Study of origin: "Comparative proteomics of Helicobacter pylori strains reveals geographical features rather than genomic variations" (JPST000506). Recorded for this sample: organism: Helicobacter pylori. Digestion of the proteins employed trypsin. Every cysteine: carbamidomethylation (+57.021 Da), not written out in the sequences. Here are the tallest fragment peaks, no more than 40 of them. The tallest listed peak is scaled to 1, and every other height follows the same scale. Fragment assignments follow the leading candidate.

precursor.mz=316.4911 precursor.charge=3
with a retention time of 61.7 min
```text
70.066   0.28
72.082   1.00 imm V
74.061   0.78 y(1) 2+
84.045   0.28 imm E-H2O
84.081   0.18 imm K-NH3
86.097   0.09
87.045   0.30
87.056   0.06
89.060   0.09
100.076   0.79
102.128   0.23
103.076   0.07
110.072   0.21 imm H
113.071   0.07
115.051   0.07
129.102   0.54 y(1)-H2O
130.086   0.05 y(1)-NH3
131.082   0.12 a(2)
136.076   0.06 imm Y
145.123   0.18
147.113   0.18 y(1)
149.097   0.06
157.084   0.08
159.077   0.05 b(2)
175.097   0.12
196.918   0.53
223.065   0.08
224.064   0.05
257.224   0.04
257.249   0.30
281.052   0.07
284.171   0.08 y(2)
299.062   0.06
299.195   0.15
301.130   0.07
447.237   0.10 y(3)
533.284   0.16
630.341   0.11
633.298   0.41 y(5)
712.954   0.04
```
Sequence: TGGVGEYHK
Probability correct: 0.99
Modified residues: none
Mass error: +0.7 ppm
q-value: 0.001
Stretches of unproven order: T1-G2, G3-V4, G5-E6